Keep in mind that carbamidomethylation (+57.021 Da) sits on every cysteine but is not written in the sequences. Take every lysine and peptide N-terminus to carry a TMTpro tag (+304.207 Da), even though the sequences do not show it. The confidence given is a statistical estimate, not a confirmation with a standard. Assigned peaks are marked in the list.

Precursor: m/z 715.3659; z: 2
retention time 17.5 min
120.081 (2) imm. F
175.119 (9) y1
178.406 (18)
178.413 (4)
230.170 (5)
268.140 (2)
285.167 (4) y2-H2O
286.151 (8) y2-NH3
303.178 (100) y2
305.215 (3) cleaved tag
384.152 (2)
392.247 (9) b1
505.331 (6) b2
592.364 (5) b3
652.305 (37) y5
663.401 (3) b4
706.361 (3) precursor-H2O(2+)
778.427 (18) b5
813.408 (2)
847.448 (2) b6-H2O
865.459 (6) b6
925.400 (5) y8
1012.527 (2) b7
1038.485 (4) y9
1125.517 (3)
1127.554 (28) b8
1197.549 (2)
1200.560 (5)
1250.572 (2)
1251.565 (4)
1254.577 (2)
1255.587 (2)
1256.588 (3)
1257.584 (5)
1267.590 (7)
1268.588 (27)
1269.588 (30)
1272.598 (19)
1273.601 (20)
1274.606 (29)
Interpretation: SISADSFDQR (very high)
PTMs: only the fixed ones
Bonds covered: 9 of 9
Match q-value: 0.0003
Protein match: B-cell CLL/lymphoma 9 protein (BCL9, O00512)
Organism: Homo sapiens
Neutral mass: 1428.717 Da
Residues whose order the peaks leave open: none

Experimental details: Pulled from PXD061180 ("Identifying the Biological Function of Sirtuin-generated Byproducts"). Species: Homo sapiens. Recorded for this sample: strain: HCT116; material: cell lysate; extract: soluble fraction after 48-58 °C heat gradient; multiplexed treatments: water control, O-acetyl-ADP-ribose, ADP-ribose, nicotinamide, NAD, AMP (1 mM each). The sample was digested using trypsin. Mass spectrometer Orbitrap Fusion Lumos, fragmentation HCD.